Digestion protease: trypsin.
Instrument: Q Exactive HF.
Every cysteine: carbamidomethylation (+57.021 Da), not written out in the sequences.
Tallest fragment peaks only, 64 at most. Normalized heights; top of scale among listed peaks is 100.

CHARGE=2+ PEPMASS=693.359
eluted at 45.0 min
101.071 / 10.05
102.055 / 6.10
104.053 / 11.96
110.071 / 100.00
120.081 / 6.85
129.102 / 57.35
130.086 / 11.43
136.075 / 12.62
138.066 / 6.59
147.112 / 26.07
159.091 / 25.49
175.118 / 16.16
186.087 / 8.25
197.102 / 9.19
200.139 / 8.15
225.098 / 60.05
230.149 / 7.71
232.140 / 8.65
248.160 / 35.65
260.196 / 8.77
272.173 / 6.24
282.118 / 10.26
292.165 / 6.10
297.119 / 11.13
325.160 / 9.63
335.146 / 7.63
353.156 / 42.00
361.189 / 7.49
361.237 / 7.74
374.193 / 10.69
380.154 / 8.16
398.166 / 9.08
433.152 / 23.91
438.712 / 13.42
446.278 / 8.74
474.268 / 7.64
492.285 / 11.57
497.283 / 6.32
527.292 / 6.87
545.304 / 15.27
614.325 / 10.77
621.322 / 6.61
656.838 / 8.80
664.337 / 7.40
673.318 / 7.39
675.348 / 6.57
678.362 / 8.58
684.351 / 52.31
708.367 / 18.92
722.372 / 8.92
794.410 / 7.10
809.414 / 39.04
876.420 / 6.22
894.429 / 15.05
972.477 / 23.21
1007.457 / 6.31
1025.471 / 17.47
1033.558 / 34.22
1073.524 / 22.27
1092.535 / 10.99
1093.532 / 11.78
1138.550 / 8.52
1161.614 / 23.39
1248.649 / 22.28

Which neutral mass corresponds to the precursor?
1384.703 Da, i.e. (m/z − 1.00728) × 2.

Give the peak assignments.
- 147.112: y1 +K
- 248.160: y2 +T
- 492.285: y4 +MI
- 621.322: y5 +E
- 722.372: y6 +T
- 1033.558: y9 +PTI
- 1161.614: y11 +GA
- 1248.649: y12 +S
- 225.098: b2 +HS
- 282.118: b3 +G
- 353.156: b4 +A
- 664.337: b7 +PTI
- 894.429: b9 +TE
- 1025.471: b10 +M
- 1138.550: b11 +I
- 129.102: y1-H2O
- 130.086: y1-NH3
- 230.149: y2-H2O
- 474.268: y4-H2O
- 335.146: b4-H2O
- 374.193: b8-H2O²⁺
- 876.420: b9-H2O
- 438.712: b9-H2O²⁺
- 1007.457: b10-H2O
- 197.102: a2
- 325.160: a4
- 684.351: p-H2O²⁺
- 673.318: int. PTITEM
- 102.055: Imm-E
- 104.053: Imm-M
- 110.071: Imm-H

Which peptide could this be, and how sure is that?
HSGAPTITEMITK
Match confidence: 99%
Not ruled out: none
Likely also present: EGQTYTYALEGR/2 at m/z 694.33, with y1 175.118, y2 232.140, y5 545.304, y6 708.367, y7 809.414, y8 972.477, y9 1073.524